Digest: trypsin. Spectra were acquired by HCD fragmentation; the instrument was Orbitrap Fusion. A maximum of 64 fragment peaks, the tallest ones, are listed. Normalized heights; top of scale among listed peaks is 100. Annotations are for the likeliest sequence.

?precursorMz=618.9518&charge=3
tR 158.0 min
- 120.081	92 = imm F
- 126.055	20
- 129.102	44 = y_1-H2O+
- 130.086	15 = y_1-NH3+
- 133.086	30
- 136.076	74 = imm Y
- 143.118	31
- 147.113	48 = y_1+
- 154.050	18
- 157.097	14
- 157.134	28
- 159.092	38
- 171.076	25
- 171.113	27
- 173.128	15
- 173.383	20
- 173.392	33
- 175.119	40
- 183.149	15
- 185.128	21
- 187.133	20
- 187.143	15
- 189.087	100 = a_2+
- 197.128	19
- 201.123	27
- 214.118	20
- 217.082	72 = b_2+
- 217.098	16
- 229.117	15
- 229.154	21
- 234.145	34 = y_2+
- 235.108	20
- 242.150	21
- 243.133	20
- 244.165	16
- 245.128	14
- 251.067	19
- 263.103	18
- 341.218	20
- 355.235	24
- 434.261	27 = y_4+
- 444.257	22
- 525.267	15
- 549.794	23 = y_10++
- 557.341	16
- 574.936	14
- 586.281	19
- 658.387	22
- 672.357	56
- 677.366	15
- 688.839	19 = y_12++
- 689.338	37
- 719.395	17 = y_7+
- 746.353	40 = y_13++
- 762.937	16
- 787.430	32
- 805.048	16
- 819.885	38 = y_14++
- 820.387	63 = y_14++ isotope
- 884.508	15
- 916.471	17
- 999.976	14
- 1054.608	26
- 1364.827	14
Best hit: SEFDYDLEHVADSLSK
Confidence: high, 99%
Alternative assignments: none in contention
Molecular formula: C81H119N19O31
Calculated monoisotopic mass: 1853.8319 Da
Precursor error: +0.9 ppm
Explained intensity: 40%
Bond coverage: 8 of 15
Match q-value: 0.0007
Order taken from the database: S1-E2, Y5-D6, L7-H9, V10-D12, S13-L14